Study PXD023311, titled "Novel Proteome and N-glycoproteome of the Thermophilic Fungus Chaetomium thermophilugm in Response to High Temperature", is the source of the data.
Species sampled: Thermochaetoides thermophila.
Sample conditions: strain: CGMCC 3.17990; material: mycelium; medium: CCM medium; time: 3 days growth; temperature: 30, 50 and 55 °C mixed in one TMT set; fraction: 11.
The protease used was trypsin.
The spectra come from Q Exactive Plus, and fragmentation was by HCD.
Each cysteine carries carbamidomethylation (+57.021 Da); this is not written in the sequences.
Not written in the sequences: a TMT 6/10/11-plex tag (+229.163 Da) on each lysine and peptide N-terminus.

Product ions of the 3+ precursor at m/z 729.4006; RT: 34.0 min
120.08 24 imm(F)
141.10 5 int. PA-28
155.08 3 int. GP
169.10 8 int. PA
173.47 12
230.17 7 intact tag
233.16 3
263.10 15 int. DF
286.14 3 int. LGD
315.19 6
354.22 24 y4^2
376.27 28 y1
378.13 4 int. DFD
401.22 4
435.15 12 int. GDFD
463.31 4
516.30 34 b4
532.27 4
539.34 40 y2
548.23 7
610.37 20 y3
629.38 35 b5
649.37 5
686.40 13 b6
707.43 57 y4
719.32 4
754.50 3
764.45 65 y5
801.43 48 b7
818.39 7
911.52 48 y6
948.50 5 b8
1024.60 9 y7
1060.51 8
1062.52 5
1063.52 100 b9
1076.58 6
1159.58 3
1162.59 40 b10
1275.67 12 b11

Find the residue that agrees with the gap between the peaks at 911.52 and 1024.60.
The step is 113.08; leucine or isoleucine (L/I) has residue mass 113.08 and matches it.

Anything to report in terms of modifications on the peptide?
No, nothing to report.

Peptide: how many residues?
Peptide length = 17 residues.

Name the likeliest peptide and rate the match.
1) ASGALGDFDVIFGPAYK (confidence 99%)

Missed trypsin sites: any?
Count: 0.

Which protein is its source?
Orotate phosphoribosyltransferase (CTHT_0029650, G0S8F0, Chaetomium thermophilum), residues 65 to 81.

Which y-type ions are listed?
y1, y2, y3, y4, y5, y6 and y7.